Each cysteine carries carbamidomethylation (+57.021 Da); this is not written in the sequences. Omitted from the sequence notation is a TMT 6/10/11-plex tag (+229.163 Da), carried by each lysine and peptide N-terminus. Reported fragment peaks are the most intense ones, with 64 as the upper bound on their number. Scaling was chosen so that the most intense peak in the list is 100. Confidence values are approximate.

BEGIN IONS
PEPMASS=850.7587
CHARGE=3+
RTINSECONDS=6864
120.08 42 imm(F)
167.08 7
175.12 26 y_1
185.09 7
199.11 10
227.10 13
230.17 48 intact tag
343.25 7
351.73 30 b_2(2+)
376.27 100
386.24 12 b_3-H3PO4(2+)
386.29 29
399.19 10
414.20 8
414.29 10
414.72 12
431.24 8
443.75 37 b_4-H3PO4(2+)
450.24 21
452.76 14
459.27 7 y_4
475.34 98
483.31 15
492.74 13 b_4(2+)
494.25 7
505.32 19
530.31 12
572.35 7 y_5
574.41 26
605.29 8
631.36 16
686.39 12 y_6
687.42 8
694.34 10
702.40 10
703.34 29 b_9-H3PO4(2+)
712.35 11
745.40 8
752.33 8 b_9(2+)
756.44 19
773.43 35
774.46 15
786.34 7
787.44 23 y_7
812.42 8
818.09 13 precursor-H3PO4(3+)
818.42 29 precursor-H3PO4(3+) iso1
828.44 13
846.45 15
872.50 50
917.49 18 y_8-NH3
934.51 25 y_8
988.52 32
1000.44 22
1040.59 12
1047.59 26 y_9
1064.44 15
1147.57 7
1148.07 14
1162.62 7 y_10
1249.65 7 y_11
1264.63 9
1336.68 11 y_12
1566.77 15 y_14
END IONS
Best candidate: KDS(+79.97)DTESSDLFTNLNLGR
Assignment confidence: very strong, 99%
Modified residues: phosphorylation on S3 | Formula: C99[13C]8H175N26[15N]2O41P | Calculated mass: 2549.2416 Da | Intensity explained: 37% | Cleavages seen: 12 of 17 | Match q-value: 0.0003 | Source protein: Zinc finger protein 330 (ZNF330, Q9Y3S2) | Location: 289-306 | Taxon: Homo sapiens | Precursor neutral mass: 2549.254 Da | Residues whose order the peaks leave open: K1-D2, S3-D4, T5-E6, N15-G17

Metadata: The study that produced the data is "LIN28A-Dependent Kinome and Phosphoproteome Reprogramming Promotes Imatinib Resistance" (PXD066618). The sample is from Homo sapiens. Conditions of this sample: material: cells; medium: IMDM with GlutaMAX and 10% fetal bovine serum; extract: pSer/pThr phosphopeptides (Ti4+-IMAC). The digestion used trypsin. Instrument and fragmentation method: Q Exactive Plus, HCD.